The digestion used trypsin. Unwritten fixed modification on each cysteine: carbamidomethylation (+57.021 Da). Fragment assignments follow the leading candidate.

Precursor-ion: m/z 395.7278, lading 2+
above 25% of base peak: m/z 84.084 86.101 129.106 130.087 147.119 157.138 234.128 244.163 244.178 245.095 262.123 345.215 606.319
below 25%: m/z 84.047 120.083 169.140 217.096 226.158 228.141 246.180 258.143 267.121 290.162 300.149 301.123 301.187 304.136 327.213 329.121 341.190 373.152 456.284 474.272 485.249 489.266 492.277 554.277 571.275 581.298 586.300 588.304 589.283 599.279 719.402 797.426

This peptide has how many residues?
Residue count: 7.

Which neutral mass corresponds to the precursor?
The expression (m/z − 1.00728) × 2 evaluates to 789.441 Da.

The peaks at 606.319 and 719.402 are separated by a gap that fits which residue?
The interval measures 113.083 and matches leucine or isoleucine (L/I), residue mass 113.084.

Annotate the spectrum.
130.09 is y1-NH3 | 244.16 is y2 | 492.28 is y4 | 588.30 is y5-H2O | 606.32 is y5 | 719.40 is y6

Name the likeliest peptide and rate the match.
ALNFTPK (prob. 99%)

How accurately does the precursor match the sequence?
Calculation gives m/z 395.7265, hence an error of +3.2 ppm.

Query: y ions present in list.
y2, y4, y5 and y6.

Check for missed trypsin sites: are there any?
No missed sites.